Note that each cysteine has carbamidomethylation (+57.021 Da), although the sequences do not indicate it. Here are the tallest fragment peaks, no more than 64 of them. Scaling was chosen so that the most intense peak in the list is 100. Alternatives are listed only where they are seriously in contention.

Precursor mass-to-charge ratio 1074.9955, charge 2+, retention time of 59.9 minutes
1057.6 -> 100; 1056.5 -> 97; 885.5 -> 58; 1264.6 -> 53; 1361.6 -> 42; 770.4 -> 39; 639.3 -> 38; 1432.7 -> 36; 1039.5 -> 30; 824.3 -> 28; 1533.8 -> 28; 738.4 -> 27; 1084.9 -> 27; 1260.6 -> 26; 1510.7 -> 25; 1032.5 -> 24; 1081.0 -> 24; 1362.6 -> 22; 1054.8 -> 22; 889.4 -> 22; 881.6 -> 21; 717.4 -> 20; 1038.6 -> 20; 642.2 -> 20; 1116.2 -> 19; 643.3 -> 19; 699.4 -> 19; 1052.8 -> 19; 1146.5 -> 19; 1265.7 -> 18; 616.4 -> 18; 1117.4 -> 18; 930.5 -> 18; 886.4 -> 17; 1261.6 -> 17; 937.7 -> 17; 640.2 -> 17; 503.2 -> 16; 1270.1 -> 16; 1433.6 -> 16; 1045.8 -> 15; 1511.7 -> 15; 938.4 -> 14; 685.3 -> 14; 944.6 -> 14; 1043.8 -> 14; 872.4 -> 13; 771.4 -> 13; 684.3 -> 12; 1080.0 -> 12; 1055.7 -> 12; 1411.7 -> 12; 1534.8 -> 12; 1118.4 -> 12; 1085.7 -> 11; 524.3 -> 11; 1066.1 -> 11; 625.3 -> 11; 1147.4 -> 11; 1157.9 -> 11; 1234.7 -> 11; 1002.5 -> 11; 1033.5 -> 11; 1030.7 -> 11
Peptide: (-17.03)-QYLDLTATNNFFVDDYAR (prob. 99%)
Theoretical neutral mass: 2147.9800 Da
Matched intensity: 52%
Bonds covered: 12 of 17
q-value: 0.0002
Protein match: UDP-glucose ceramide glucosyltransferase-like 1 (UGGT1, A0A3Q2GVI2)
Location: 750-767
Protein's organism: Equus caballus
Neutral mass: 2147.976 Da
Stretches of unproven order: Q1-L3, D15-R18
What each peak is:
m/z 503.2: b4
m/z 524.3: y4
m/z 616.4: b5
m/z 639.3: y5
m/z 640.2: y5 13C
m/z 699.4: b6-H2O
m/z 717.4: b6
m/z 738.4: y6
m/z 770.4: b7-H2O
m/z 872.4: b8-NH3
m/z 881.6: y15++
m/z 885.5: y7
m/z 886.4: y7 13C
m/z 889.4: b8
m/z 1032.5: y8
m/z 1033.5: y8 13C
m/z 1066.1: p-H2O++
m/z 1146.5: y9
m/z 1147.4: y9 13C
m/z 1260.6: y10
m/z 1261.6: y10 13C
m/z 1264.6: b11
m/z 1265.7: b11 13C
m/z 1361.6: y11
m/z 1362.6: y11 13C
m/z 1411.7: b12
m/z 1432.7: y12
m/z 1433.6: y12 13C
m/z 1510.7: b13
m/z 1511.7: b13 13C
m/z 1533.8: y13
m/z 1534.8: y13 13C

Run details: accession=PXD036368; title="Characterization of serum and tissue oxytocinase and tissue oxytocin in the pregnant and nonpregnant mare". The sample was taken from Equus caballus. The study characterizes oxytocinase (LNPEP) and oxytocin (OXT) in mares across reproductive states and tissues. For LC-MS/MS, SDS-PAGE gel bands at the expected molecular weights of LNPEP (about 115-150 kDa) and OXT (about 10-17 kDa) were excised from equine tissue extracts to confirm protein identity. Digestion: trypsin. The mass spectrometer was Orbitrap Fusion. The fragment scans are low resolution (about ±0.5 m/z).